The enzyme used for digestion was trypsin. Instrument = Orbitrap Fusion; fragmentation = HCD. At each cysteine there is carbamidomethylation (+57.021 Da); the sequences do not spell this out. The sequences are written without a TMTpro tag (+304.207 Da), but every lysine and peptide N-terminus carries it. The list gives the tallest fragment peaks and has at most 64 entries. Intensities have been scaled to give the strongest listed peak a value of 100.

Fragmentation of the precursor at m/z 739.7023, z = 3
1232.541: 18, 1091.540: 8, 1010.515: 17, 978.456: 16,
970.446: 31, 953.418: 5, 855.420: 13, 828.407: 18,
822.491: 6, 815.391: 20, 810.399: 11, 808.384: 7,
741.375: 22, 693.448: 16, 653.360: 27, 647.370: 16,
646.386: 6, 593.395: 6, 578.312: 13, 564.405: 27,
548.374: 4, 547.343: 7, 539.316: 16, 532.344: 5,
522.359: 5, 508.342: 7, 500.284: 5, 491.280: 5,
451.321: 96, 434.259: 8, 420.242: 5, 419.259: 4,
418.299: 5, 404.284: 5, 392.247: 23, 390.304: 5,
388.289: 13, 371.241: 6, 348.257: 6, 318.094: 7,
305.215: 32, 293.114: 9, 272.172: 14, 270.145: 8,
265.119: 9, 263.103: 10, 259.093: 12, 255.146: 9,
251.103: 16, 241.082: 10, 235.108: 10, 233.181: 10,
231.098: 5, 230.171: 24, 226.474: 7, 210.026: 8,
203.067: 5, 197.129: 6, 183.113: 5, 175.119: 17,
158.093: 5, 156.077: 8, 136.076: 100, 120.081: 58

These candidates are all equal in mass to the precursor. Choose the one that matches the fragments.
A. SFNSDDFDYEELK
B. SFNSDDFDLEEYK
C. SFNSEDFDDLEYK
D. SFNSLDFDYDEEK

A, namely SFNSDDFDYEELK. b and y ions matched to peaks: 10 for A, 7 for B, 4 for C and 4 for D.

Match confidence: confident, 99%
Annotated peaks: 136.076 [imm Y]; 451.321 [y1]; 120.081 [imm F]; 305.215 [whole tag]; 970.446 [b6]; 564.405 [y2]; 653.360 [b3]; 392.247 [b1]; 1232.541 [b8]; 539.316 [b2]; 693.448 [y3]; 855.420 [b5]; 259.093 [internal-EE]; 235.108 [internal-DF-28]; 263.103 [internal-DF]; 241.082 [internal-EE-18]; 293.114 [internal-YE]; 265.119 [internal-YE-28]; 318.094 [internal-SDD]; 822.491 [y4]; 203.067 [internal-SD]; 953.418 [b6-17]; 231.098 [internal-EE-28]
Further peaks fit a co-eluting peptide: EGSYSISVLYGEEEVPR, charge 3, m/z 740.05; its peaks: 175.119 [y1]; 272.172 [y2]; 371.241 [y3]; 491.280 [b2]; 500.284 [y4]; 578.312 [b3]; 741.375 [b4]; 815.391 [y7]; 828.407 [b5]; 978.456 [y8]; 1091.540 [y9]